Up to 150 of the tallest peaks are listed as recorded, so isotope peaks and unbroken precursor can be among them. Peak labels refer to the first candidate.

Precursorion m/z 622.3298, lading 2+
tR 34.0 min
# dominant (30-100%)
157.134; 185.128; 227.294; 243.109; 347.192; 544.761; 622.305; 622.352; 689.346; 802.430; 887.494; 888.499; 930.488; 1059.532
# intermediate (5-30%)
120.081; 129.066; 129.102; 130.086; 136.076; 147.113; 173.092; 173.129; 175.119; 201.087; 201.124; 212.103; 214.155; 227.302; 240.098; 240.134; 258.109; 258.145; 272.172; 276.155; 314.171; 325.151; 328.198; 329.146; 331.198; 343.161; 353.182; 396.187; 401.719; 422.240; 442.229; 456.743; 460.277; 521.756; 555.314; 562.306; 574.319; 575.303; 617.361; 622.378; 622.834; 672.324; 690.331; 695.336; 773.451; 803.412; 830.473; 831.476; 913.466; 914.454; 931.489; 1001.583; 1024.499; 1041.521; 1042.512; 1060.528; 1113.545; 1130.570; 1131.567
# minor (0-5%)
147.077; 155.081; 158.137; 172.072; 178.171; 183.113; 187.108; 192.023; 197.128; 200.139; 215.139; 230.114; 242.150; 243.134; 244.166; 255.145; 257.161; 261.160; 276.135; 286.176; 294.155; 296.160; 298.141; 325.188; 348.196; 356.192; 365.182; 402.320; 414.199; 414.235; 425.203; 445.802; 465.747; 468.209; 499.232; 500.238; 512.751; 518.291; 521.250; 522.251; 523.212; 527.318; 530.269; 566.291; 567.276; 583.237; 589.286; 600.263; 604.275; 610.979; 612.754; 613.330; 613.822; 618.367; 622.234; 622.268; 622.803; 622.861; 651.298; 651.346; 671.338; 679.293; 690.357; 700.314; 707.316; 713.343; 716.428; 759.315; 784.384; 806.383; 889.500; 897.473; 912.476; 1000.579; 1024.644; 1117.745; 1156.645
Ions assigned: 129.102: y1-18, 130.086: y1-17, 147.113: y1, 157.134: a2, 158.137: a2 13C, 173.092: internal-AE-28, 185.128: b2, 201.087: internal-AE, 214.155: internal-QL-28, 230.114: internal-EQ-28, 240.098: internal-EQ-18, 242.150: internal-QL, 258.109: internal-EQ, 258.145: y2-18, 276.155: y2, 286.176: a3, 296.160: b3-18, 314.171: b3, 329.146: internal-AEQ, 343.161: internal-LDN, 347.192: y3, 348.196: y3 13C, 401.719: y7^2+, 414.199: internal-DNIA, 414.235: a4, 425.203: b4-17, 442.229: b4, 456.743: y8-18^2+, 460.277: y4, 465.747: y8^2+, 521.756: y9-17^2+, 527.318: a5, 530.269: y9^2+, 555.314: b5, 574.319: y5, 613.330: p-18^2+, 613.822: p-17^2+, 671.338: y6-18, 672.324: y6-17, 689.346: y6, 784.384: b7, 802.430: y7, 897.473: b8, 912.476: y8-18, 913.466: y8-17, 930.488: y8, 931.489: y8 13C, 1041.521: y9-18, 1042.512: y9-17, 1059.532: y9, 1060.528: y9 13C, 1113.545: y10-17, 1130.570: y10, 1131.567: y10 13C
Proposed sequence: LAEQLDNIAEK
Probability: 0.99
Elemental formula: C53H90N14O20
Calculated monoisotopic mass: 1242.6456 Da
Error: -0.4 ppm
Intensity explained: 50%
Cleavages seen: 10 of 10
Taxon: Homo sapiens
Observed mass: 1242.645 Da
Peptide ends: one end was not made by the enzyme
Order not shown by the fragments: none

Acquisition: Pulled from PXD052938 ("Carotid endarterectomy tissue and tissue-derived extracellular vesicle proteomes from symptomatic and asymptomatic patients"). The origin of the sample is Homo sapiens. The proteins had been digested by trypsin. Instrument = Orbitrap Exploris 480; fragmentation = HCD.